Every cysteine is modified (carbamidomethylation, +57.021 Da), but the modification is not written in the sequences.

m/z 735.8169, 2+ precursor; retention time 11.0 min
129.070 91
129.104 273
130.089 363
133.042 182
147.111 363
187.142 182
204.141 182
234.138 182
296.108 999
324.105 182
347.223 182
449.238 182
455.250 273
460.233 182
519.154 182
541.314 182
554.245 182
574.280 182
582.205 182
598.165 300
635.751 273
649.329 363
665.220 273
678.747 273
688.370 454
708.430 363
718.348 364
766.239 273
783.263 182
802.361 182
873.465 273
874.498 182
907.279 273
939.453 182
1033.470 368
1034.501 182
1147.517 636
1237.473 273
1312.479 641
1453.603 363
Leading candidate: CYNCGQFGHISK
Probability: 0.99
Other contenders: none close
Modified residues: only the fixed ones; Formula: C62H91N19O19S2; Calculated monoisotopic mass: 1469.6180 Da; Error: +0.8 ppm; Bonds covered: 8 of 11; Observed mass: 1469.619 Da
Assignments: a2 at 296.11; y10 at 1147.52; y6 at 688.37; y9 at 1033.47; y1 at 147.11; b4 at 598.17; b10 at 1237.47; b6-NH3 at 766.24; y8 at 873.47; a1 at 133.04; y2 at 234.14; b2 at 324.11; y3 at 347.22; y5 at 541.31; y10 2+ at 574.28; b6 at 783.26

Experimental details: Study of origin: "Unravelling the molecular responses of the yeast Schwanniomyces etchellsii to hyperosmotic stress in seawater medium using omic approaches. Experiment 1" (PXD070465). Schwanniomyces etchellsii was grown in freshwater-based (YPD) or seawater-based (SW-YPD) medium and sampled at different growth stages. Proteomes were compared to find molecular features behind its halotolerance. Sample conditions: organism: Schwanniomyces etchellsii; strain: CECT 11406; material: yeast cells. The protein sample was treated with trypsin for digestion. Instrument: TripleTOF 6600+.